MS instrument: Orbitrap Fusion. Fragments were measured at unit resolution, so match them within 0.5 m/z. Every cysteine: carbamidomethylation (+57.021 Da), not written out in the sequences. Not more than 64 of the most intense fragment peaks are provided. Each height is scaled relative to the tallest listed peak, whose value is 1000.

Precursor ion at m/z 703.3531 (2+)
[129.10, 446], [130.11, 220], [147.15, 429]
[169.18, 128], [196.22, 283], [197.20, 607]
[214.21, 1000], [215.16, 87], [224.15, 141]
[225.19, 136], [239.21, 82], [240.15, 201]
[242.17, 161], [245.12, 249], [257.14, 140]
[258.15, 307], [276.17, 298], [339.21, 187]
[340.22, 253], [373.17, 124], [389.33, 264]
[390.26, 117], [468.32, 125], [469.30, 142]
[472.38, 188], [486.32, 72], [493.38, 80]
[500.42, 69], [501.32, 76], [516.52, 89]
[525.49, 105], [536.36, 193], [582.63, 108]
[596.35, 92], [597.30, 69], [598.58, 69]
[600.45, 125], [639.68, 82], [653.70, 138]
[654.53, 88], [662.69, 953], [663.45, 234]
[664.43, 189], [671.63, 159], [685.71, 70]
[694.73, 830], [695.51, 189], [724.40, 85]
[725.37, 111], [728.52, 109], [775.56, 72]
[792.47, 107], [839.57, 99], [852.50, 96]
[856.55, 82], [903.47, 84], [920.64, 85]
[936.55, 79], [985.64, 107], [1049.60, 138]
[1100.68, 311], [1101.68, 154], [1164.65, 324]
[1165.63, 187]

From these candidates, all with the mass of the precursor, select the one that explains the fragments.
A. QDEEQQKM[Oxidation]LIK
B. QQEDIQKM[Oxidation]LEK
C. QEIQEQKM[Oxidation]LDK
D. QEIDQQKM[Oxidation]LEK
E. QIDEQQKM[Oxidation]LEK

It's E: QIDEQQKM[Oxidation]LEK.

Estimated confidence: 99%
Peak identities:
- a2, 214.21
- precursor-H2O^2, 694.73
- y1-H2O, 129.10
- y1, 147.15
- y9, 1164.65
- y2-H2O, 258.15
- y2, 276.17
- y3, 389.33
- b3-NH3, 340.22
- y4, 536.36
- y5, 664.43
- y9 isotope, 1165.63
- b3-H2O, 339.21
- b2, 242.17
- b4-NH3, 469.30
- b2-H2O, 224.15
- y8, 1049.60
- b4-H2O, 468.32
- b6-NH3, 725.37
- y6, 792.47
- y8^2, 525.49
- b7-H2O, 852.50
- b5-H2O, 596.35
- b6-H2O, 724.40
- y7, 920.64
- y7-NH3, 903.47
- b4, 486.32
- y6-NH3, 775.56
- b8-H2O^2, 500.42